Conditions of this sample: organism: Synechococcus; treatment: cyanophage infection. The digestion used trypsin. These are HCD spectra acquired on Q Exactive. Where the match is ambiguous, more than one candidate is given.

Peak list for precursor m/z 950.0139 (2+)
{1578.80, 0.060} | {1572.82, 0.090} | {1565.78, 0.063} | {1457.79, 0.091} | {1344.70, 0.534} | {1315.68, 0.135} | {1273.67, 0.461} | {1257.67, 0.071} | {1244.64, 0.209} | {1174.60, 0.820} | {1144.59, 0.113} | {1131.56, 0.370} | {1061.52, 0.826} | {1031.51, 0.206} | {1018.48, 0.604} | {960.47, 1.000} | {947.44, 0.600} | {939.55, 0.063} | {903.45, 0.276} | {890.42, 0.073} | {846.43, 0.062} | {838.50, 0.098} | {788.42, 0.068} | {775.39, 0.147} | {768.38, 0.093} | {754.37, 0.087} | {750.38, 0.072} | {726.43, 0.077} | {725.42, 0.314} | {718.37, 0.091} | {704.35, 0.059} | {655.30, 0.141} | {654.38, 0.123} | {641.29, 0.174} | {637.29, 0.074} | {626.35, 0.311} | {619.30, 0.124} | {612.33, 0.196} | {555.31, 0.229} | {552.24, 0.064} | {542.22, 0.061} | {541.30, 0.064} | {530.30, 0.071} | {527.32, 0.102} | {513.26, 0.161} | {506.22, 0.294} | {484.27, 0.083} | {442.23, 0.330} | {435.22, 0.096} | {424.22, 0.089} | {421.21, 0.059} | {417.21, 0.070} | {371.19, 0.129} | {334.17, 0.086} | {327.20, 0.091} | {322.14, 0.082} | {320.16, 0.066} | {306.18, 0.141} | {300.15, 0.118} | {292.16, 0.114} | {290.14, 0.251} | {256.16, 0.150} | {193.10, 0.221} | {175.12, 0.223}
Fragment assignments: y1 = 175.12, y2 = 290.14, y4 = 506.22, y5 = 619.30, y6 = 718.37, y7 = 846.43, y8 = 903.45, y9 = 960.47, y10 = 1061.52, y11 = 1174.60, y12 = 1273.67, y13 = 1344.70, y14 = 1457.79, y15 = 1572.82, b3 = 256.16, b4 = 327.20, b5 = 442.23, b6 = 555.31, b7 = 626.35, b8 = 725.42, b9 = 838.50, b10 = 939.55, b5-H2O = 424.22, a6 = 527.32, internal LAD = 300.15, internal ALAD = 371.19
Rank 1: AALADIAVLTGGQVISEDR
How sure: near certain, 99%
Modifications: none
Elemental formula: C81H139N23O29
Share of listed intensity explained: 58%
Order taken from the database: A1-L3, S16-E17